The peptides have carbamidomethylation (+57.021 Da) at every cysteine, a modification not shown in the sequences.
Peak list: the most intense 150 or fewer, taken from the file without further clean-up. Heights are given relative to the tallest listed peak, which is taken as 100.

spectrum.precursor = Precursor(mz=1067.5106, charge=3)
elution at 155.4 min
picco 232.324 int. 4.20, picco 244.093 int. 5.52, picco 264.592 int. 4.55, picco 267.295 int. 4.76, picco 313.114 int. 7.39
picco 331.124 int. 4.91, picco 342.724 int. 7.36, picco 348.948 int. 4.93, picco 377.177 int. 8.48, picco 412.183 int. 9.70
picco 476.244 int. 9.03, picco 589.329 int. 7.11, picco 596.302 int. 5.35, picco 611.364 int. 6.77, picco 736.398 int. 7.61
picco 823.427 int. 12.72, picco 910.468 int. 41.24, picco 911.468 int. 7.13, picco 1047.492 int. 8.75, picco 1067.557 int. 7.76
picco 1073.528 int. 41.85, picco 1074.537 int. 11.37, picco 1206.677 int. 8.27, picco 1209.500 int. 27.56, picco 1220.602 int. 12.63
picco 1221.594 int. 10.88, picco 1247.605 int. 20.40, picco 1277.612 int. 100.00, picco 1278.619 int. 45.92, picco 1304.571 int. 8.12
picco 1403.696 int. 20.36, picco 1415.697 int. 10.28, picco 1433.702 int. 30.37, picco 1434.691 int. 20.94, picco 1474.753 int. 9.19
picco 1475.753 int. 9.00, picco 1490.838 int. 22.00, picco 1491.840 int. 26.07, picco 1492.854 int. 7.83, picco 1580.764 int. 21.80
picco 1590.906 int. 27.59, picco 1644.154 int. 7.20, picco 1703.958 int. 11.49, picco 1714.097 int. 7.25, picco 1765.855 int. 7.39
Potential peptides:
1. LGEASSATEM(+15.99)TDLIGQFGVGFYSSFLVSDR (prob. 0.90)
Elemental formula: C141H214N34O49S
Matched intensity: 59%
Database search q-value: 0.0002
From protein: HSP90B (MEDL_30204, A0A8S3S5L7)
Protein's organism: Mytilus edulis
Residues the ladder does not order: L1-D12, G15-Q16, G18-V19, S28-R30
Ion assignments: 377.177: y3, 476.244: y4, 589.329: y5, 736.398: y6, 823.427: y7, 910.468: y8, 911.468: y8 isotope, 1073.528: y9, 1074.537: y9 isotope, 1209.500: b12, 1220.602: y10, 1277.612: y11, 1278.619: y11 isotope, 1304.571: b13-H2O, 1415.697: y13-H2O, 1433.702: y13, 1580.764: y14, 1765.855: y16

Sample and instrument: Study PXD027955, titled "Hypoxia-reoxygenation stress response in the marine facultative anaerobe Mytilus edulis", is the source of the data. Sample organism: Mytilus edulis. Digestive gland mitochondria; Pro-Q Diamond phosphoprotein enrichment; short SDS-PAGE, in-gel reduction, alkylation, trypsin digestion, StageTip cleanup; nano-LC reversed phase ESI-MS/MS on Q Exactive Plus, label-free. Recorded for this sample: material: digestive gland mitochondria; extract: phosphoprotein enrichment; treatment: normoxic control. Peptides were produced with trypsin as the protease.